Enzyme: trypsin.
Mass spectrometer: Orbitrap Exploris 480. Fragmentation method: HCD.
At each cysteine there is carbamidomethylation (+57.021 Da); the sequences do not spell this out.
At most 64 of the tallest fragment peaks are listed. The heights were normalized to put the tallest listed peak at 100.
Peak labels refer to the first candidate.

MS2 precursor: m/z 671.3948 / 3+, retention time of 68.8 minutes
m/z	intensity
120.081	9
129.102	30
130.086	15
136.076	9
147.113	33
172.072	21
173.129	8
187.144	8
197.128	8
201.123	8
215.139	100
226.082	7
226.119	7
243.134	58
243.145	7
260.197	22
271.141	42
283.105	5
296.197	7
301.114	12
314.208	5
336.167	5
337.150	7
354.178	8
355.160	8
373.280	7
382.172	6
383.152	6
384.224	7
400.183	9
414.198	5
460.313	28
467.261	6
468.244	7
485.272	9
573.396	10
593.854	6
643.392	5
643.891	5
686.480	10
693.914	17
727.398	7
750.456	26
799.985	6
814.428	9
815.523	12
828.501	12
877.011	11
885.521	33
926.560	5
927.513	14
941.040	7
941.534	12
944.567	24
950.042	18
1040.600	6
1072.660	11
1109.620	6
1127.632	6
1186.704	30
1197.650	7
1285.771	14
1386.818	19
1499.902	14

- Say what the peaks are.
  {"147.113": "y1", "260.197": "y2", "373.280": "y3", "187.144": "y3++", "460.313": "y4", "573.396": "y5", "686.480": "y6", "815.523": "y7", "944.567": "y8", "1072.660": "y9", "1186.704": "y10", "593.854": "y10++", "1285.771": "y11", "643.392": "y11++", "1386.818": "y12", "693.914": "y12++", "1499.902": "y13", "750.456": "y13++", "799.985": "y14++", "828.501": "y15++", "885.521": "y16++", "950.042": "y17++", "243.134": "b2", "414.198": "b4", "727.398": "b7", "1197.650": "b11", "129.102": "y1-H2O", "130.086": "y1-NH3", "926.560": "y8-H2O", "877.011": "y16-NH3++", "941.040": "y17-H2O++", "941.534": "y17-NH3++", "215.139": "a2", "172.072": "int. NG", "173.129": "int. TV-CO", "201.123": "int. TV", "243.145": "int. NK", "271.141": "int. NGV", "283.105": "int. ENG-H2O", "296.197": "int. VLT-H2O", "301.114": "int. ENG", "314.208": "int. VLT", "384.224": "int. NGVL", "400.183": "int. ENGV", "643.891": "y11++ 13C"}

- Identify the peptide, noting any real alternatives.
  1. IENGVLTVNKEELISLIK | very strong, 99%